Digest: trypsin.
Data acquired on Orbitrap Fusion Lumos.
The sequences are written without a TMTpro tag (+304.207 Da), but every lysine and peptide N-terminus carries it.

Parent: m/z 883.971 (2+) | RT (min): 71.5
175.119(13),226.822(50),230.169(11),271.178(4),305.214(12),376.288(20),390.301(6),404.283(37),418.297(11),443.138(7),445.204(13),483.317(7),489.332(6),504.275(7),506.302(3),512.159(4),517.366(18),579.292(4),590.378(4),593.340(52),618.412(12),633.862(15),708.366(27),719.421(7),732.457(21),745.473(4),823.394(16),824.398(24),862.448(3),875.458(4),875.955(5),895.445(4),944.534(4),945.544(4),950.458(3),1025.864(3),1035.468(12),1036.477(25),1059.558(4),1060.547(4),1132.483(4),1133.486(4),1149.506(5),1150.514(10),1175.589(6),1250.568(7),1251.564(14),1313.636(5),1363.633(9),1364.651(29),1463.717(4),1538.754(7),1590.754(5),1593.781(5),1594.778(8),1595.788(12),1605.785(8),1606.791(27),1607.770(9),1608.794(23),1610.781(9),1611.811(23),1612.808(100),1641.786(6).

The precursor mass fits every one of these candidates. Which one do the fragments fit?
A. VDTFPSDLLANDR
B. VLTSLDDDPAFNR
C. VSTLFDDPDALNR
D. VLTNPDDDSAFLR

VLTNPDDDSAFLR, option D. Count the b and y ions that match: 3 for A, 7 for B, 4 for C and 14 for D.

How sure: strong, 90%
Peak identities: 175.119 -> y1; 271.178 -> y2-NH3; 305.214 -> cleaved tag; 376.288 -> a1; 404.283 -> b1; 443.138 -> PDDD internal; 506.302 -> y4; 517.366 -> b2; 593.340 -> y5; 618.412 -> b3; 708.366 -> y6; 732.457 -> b4; 823.394 -> y7; 875.458 -> p-NH3 2+; 875.955 -> p-NH3 2+ isotope; 944.534 -> b6; 945.544 -> b6 isotope; 1035.468 -> y9; 1059.558 -> b7; 1132.483 -> y10-NH3; 1133.486 -> y10-NH3 isotope; 1149.506 -> y10; 1250.568 -> y11